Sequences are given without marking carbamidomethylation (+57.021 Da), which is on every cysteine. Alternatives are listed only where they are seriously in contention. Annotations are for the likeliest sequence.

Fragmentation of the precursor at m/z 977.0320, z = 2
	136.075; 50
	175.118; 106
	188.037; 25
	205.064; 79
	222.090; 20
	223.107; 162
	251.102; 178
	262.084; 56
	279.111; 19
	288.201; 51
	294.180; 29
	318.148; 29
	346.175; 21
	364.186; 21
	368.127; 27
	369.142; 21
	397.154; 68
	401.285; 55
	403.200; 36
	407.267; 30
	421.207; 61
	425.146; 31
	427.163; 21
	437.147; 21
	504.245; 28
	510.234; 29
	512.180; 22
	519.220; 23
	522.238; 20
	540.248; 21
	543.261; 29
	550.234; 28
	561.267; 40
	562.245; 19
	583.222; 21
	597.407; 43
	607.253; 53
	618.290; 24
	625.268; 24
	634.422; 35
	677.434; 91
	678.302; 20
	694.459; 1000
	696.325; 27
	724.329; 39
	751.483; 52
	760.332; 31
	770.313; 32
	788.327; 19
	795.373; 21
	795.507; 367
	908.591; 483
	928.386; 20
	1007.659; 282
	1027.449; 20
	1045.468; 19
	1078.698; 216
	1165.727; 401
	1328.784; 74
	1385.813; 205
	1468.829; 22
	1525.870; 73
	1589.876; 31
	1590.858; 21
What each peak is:
y1+: 175.118
y2+: 288.201
y3+: 401.285
y5+: 597.407
y6+: 694.459
y7+: 795.507
y8+: 908.591
y9+: 1007.659
y10+: 1078.698
y11+: 1165.727
y12+: 1328.784
y13+: 1385.813
y15+: 1589.876
b2+: 251.102
b3+: 364.186
b4+: 421.207
b6+: 625.268
b7+: 788.327
b10+: 1045.468
y6-NH3+: 677.434
y15-CH4SO+: 1525.870
b3-H2O+: 346.175
b4-H2O+: 403.200
b5-CH4SO+: 504.245
b5-H2O+: 550.234
b6-CH4SO+: 561.267
b6-H2O+: 607.253
b7-CH4SO+: 724.329
b7-H2O+: 770.313
b9-H2O+: 928.386
b10-H2O+: 1027.449
a2+: 223.107
a7+: 760.332
internal GM(+15.99): 205.064
internal GM(+15.99)G: 262.084
internal PPV: 294.180
internal IGM(+15.99): 318.148
internal M(+15.99)GY: 368.127
internal PPVI: 407.267
internal GM(+15.99)GY: 425.146
imm(Y): 136.075
Shortlist:
- SYIGM(+15.99)GYSAVLTPPVILR	high
Elemental formula: C90H145N21O25S
Calculated monoisotopic mass: 1952.0441 Da
Matched intensity: 89%
Cleavages seen: 15 of 17
Measured neutral mass: 1952.049 Da
Residues the ladder does not order: S1-Y2, P14-V15

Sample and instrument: The proteins were cleaved with trypsin. The measurements used Q Exactive as the mass spectrometer and HCD for fragmentation.